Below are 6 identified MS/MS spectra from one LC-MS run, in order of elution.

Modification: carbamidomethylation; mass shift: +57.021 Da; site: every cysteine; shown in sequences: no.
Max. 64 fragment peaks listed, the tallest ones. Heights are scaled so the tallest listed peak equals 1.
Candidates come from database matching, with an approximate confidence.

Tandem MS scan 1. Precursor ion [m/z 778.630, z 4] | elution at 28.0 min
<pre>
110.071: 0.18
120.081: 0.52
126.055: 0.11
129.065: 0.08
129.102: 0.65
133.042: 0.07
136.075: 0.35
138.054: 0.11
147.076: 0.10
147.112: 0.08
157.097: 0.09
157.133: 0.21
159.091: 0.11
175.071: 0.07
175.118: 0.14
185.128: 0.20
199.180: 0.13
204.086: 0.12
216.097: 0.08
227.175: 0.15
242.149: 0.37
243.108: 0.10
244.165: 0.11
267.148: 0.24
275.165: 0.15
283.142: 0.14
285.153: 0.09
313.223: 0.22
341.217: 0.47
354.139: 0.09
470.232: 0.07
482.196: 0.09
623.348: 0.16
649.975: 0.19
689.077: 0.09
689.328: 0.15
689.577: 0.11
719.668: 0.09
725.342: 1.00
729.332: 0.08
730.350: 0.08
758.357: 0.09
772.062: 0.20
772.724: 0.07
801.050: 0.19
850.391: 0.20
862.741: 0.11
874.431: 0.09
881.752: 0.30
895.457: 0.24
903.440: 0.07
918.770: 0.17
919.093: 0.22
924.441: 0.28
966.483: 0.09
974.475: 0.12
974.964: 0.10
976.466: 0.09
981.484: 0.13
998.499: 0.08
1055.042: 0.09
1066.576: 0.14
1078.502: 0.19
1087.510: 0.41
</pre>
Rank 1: ALGVQGGQAGVPEGPGFCPQRTPEGDRAFR
Conf.: high
Chemical formula: C133H207N43O42S; Calculated monoisotopic mass: 3110.5104 Da; Share of listed intensity explained: 55%; Protein match: Collagen alpha-3(V) chain (COL5A3, P25940); Precursor neutral mass: 3110.491 Da; Order not shown by the fragments: A1-L2, G7-Q8, A9-G10, P12-E13, G14-D26, R27-F29
Ions assigned: 120.081: Imm-F; 129.065: internal AG; 129.102: internal GV-CO; 133.042: Imm-C(cam); 157.097: internal GV; 157.133: a2; 175.118: y1; 185.128: b2; 242.149: b3; 243.108: internal QGG; 275.165: y4 2+; 285.153: internal GVQ; 313.223: a4; 341.217: b4; 649.975: y17 3+; 725.342: y19 3+; 758.357: y20 3+; 801.050: y22 3+; 862.741: y24 3+; 881.752: y25 3+; 924.441: y26 3+; 976.466: y28 3+; 1078.502: y19-H2O 2+; 1087.510: y19 2+

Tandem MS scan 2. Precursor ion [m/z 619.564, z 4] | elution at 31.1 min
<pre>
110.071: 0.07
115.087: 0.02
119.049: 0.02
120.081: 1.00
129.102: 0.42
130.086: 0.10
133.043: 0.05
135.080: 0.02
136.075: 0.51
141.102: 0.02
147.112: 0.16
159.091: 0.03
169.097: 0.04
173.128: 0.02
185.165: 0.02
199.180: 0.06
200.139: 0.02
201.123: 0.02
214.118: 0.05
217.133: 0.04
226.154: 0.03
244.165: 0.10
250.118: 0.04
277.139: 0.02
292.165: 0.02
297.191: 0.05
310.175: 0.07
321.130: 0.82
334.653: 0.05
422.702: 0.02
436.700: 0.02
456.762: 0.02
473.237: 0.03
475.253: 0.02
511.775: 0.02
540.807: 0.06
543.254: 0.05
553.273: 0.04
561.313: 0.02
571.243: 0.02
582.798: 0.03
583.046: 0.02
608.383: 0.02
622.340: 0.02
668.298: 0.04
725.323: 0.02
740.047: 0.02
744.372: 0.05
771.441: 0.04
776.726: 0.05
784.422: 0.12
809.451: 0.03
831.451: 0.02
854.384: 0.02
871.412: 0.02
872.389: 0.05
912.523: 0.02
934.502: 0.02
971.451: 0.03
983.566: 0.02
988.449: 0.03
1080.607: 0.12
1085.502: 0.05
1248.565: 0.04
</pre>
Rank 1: FPSRPDN[+0.9840]GFVNYPAKPTLYYK
Conf.: high
Chemical formula: C118H167N27O32; Calculated monoisotopic mass: 2474.2270 Da; Share of listed intensity explained: 64%; Protein match: Beta-2-glycoprotein 1 (APOH, P02749); Precursor neutral mass: 2474.227 Da; Order not shown by the fragments: S3-G8, F9-N11, P16-L18
Ions assigned: 120.081: Imm-F; 129.102: y1-H2O; 130.086: y1-NH3; 136.075: Imm-Y; 141.102: internal PA-CO; 147.112: y1; 169.097: internal PA; 200.139: internal AK; 214.118: internal VN; 217.133: a2; 226.154: internal KP; 292.165: y2-H2O; 297.191: internal PAK; 310.175: y2; 436.700: b8 2+; 456.762: y7 2+; 473.237: y3; 475.253: internal PTLY; 540.807: y9 2+; 553.273: internal PSRPD; 582.798: y20 4+; 583.046: y20 4+ 13C; 622.340: y10 2+; 668.298: internal PSRPDN[+0.9840]; 744.372: y19 3+; 776.726: y20 3+; 784.422: y6; 854.384: b8-H2O; 872.389: b8; 912.523: y7; 983.566: y8; 1080.607: y9

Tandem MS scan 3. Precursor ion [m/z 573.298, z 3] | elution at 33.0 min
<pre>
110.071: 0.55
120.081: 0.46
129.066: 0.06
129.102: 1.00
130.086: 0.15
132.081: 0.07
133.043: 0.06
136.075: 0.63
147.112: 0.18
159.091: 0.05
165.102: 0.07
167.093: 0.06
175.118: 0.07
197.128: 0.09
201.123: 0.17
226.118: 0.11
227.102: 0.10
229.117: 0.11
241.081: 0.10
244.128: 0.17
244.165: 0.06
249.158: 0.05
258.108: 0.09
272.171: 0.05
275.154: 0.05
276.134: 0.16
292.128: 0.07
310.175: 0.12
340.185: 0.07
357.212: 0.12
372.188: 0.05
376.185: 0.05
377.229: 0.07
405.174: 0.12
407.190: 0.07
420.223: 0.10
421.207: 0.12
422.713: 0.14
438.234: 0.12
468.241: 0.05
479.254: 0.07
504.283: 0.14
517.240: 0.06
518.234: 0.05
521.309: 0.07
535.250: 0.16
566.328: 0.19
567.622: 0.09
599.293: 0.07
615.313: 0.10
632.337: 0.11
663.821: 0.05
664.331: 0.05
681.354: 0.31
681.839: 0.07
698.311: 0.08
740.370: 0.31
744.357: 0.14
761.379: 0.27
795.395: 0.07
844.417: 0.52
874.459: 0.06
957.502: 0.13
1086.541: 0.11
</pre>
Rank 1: KDIFQEIYDKQYK
Conf.: very high
Chemical formula: C80H120N18O24; Calculated monoisotopic mass: 1716.8723 Da; Share of listed intensity explained: 77%; Protein match: Isocitrate dehydrogenase [NADP] cytoplasmic (IDH1, O75874); Precursor neutral mass: 1716.872 Da; Order not shown by the fragments: none
Ions assigned: 120.081: Imm-F; 129.102: y1-H2O; 130.086: y1-NH3; 136.075: Imm-Y; 147.112: y1; 201.123: internal DI-CO; 226.118: b2-H2O; 227.102: b2-NH3; 229.117: internal DI; 244.128: b2; 258.108: internal QE; 275.154: y4-NH3 2+; 276.134: internal FQ; 292.128: internal QY; 310.175: y2; 340.185: b3-NH3; 357.212: b3; 372.188: b6-H2O 2+; 376.185: internal DIF; 405.174: internal FQE; 407.190: internal YDK; 420.223: y3-H2O; 421.207: y3-NH3; 422.713: y6 2+; 438.234: y3; 479.254: y7 2+; 504.283: b4; 535.250: internal YDKQ; 566.328: y4; 567.622: precursor-NH3 3+; 599.293: y9-NH3 2+; 615.313: b5-NH3; 632.337: b5; 664.331: y5-NH3; 681.354: y5; 744.357: b6-NH3; 761.379: b6; 795.395: y12 2+; 844.417: y6; 874.459: b7; 957.502: y7; 1086.541: y8

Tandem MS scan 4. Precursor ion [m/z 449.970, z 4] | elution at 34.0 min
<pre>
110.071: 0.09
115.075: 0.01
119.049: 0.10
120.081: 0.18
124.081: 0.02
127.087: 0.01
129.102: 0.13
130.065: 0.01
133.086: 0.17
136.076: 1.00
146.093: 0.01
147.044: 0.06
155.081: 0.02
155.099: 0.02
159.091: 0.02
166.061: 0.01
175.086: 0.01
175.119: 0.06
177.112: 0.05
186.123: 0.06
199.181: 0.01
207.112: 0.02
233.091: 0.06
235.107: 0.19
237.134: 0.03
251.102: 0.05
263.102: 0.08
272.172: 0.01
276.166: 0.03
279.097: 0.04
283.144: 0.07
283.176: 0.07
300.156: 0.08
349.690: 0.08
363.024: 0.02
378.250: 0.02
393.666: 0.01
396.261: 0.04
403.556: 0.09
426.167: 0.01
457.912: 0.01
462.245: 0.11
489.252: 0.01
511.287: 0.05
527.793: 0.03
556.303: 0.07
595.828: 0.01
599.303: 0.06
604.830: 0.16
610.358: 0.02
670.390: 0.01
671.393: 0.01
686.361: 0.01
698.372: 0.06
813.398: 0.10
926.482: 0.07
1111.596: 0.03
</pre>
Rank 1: YDFYPGKIDVHWTR
Conf.: high
Chemical formula: C86H117N21O22; Calculated monoisotopic mass: 1795.8682 Da; Share of listed intensity explained: 78%; Protein match: Zinc-alpha-2-glycoprotein (AZGP1, P25311); Precursor neutral mass: 1795.851 Da; Order not shown by the fragments: Y1-D2
Ions assigned: 110.071: Imm-H; 120.081: Imm-F; 127.087: internal PG-CO; 136.076: Imm-Y; 155.081: internal PG; 159.091: Imm-W; 175.119: y1; 186.123: internal GK; 235.107: internal DF-CO; 237.134: internal VH; 251.102: a2; 263.102: internal DF; 276.166: y2; 279.097: b2; 283.176: internal PGK; 300.156: y4 2+; 349.690: y5 2+; 396.261: internal PGKI; 403.556: y10 3+; 426.167: b3; 457.912: y11 3+; 462.245: y3; 511.287: internal PGKID; 527.793: y8 2+; 556.303: y9 2+; 595.828: y10-H2O 2+; 599.303: y4; 604.830: y10 2+; 610.358: internal PGKIDV; 686.361: y11 2+; 698.372: y5; 813.398: y6; 926.482: y7; 1111.596: y9

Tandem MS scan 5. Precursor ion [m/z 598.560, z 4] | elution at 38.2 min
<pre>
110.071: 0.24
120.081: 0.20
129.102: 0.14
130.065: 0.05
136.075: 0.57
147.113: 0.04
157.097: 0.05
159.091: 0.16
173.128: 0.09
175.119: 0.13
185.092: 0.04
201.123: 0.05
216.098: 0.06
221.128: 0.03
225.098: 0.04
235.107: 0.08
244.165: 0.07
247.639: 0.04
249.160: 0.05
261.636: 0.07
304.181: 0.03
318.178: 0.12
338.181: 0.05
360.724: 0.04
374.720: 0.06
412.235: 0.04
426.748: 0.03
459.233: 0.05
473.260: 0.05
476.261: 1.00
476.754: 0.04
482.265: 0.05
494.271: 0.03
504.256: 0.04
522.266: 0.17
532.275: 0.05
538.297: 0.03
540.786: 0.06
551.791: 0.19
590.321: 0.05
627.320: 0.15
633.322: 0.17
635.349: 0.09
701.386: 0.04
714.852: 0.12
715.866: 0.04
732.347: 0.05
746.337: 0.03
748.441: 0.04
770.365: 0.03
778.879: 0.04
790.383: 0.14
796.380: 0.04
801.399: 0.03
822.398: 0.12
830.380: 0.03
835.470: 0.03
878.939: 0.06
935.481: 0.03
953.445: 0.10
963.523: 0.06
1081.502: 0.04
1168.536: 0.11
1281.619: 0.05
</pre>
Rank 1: PSLSHLLSQYYGAGVARDPGFR
Conf.: high
Chemical formula: C108H163N31O31; Calculated monoisotopic mass: 2390.2131 Da; Share of listed intensity explained: 68%; Protein match: N-acetylmuramoyl-L-alanine amidase (PGLYRP2, Q96PD5); Precursor neutral mass: 2390.211 Da; Order not shown by the fragments: P1-S2, L3-H5, G12-D18, P19-F21
Ions assigned: 110.071: Imm-H; 120.081: Imm-F; 136.075: Imm-Y; 157.097: a2; 173.128: internal SL-CO; 175.119: y1; 185.092: b2; 201.123: internal SL; 216.098: internal SQ; 225.098: internal SH; 261.636: b5 2+; 318.178: b6 2+; 338.181: internal LSH; 374.720: b7 2+; 459.233: y4-NH3; 473.260: b9-H2O 2+; 476.261: y4; 482.265: b9 2+; 494.271: a5; 504.256: b5-H2O; 522.266: b5; 551.791: y11 2+; 633.322: y12 2+; 635.349: b6; 714.852: y13 2+; 770.365: y14-NH3 2+; 778.879: y14 2+; 801.399: y7-NH3; 822.398: y15 2+; 835.470: b8; 878.939: y16 2+; 935.481: y17 2+; 963.523: b9

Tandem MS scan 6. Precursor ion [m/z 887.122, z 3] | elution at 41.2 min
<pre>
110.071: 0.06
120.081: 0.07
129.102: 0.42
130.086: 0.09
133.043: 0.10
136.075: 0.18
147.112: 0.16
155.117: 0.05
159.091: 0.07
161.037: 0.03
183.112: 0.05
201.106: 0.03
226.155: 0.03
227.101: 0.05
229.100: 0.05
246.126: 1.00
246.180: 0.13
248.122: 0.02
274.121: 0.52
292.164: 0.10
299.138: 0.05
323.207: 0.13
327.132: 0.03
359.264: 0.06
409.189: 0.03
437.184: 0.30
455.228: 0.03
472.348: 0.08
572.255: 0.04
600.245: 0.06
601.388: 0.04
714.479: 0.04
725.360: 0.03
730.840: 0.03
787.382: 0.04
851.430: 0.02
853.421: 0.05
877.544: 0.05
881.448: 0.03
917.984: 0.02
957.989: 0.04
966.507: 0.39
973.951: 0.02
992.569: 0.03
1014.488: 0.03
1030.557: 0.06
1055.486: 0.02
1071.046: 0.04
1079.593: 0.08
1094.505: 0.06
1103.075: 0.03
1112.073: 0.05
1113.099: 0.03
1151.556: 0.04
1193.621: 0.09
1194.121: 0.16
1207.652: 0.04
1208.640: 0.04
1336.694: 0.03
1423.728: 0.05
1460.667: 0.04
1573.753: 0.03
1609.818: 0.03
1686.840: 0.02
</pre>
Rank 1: CIYYKPPKWSEQSDYLELLVK
Conf.: very high
Chemical formula: C125H187N27O35S; Calculated monoisotopic mass: 2658.3404 Da; Share of listed intensity explained: 85%; Protein match: Leukocyte-associated immunoglobulin-like receptor 1 (LAIR1, Q6GTX8); Precursor neutral mass: 2658.344 Da; Order not shown by the fragments: C1-I2, P7-K8
Ions assigned: 129.102: y1-H2O; 130.086: y1-NH3; 133.043: a1; 136.075: Imm-Y; 147.112: y1; 159.091: Imm-W; 226.155: internal KP; 246.126: a2; 246.180: y2; 274.121: b2; 292.164: internal YK; 299.138: internal YY-CO; 323.207: internal KPP; 327.132: internal YY; 359.264: y3; 409.189: a3; 437.184: b3; 455.228: internal YYK; 472.348: y4; 572.255: a4; 600.245: b4; 601.388: y5; 714.479: y6; 725.360: internal PPKWSE; 877.544: y7; 881.448: precursor-NH3 3+; 917.984: y15 2+; 957.989: y16-NH3 2+; 966.507: y16 2+; 992.569: y8; 1030.557: y17 2+; 1079.593: y9; 1094.505: b17 2+; 1103.075: y18-H2O 2+; 1112.073: y18 2+; 1193.621: y19 2+; 1194.121: y19 2+ 13C; 1207.652: y10; 1336.694: y11; 1423.728: y12; 1609.818: y13

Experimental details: The sample originates from Homo sapiens. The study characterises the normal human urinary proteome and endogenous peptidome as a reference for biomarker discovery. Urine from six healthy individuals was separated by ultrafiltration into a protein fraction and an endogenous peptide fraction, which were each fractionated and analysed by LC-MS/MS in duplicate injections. Sample details: material: urine; clinical group: healthy; extract: protein fraction (ultrafiltration retentate, digested); fraction: fraction 7-9; method: LC-MS/MS, Q Exactive. MS2 fragmentation method: HCD.